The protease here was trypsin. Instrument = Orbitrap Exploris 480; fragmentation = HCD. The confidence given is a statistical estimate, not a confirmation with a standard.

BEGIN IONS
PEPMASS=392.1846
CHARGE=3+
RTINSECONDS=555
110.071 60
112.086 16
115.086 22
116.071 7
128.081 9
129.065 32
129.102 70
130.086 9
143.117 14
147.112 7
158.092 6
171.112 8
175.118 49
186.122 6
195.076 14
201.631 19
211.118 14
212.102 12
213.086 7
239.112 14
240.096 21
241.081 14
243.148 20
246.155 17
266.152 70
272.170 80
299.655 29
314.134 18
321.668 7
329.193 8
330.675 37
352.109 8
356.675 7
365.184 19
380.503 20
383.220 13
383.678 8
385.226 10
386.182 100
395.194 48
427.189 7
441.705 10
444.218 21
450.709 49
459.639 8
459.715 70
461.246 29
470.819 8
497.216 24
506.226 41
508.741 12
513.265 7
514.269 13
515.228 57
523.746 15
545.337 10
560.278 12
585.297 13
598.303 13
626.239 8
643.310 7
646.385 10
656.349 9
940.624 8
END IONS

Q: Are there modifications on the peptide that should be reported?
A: Modifications to report: none.

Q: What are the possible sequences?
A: QQEEEERAR (99%)

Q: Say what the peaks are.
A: immonium R-NH3 at 112.09 | y1-NH3 at 158.09 | y1 at 175.12 | y3++ at 201.63 | b2-H2O at 239.11 | b2-NH3 at 240.10 | y2 at 246.16 | y4++ at 266.15 | y5-H2O++ at 321.67 | y5++ at 330.68 | y3-NH3 at 385.23 | parent-H2O+++ at 386.18 | y6++ at 395.19 | y7-H2O++ at 450.71 | y7++ at 459.72 | y4-NH3 at 514.27 | y8-NH3++ at 515.23 | y8++ at 523.75 | b5-H2O at 626.24 | y5-NH3 at 643.31

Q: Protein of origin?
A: Zinc finger CCCH domain-containing protein 4 (ZC3H4, Q9UPT8), residues 777 to 785.

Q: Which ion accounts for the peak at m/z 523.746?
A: The signal at m/z 523.746 is annotated y8++: the last 8 residues (QEEEERAR), charge 2+.

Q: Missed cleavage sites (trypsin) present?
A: Cleavage did not occur after R7; the total is 1.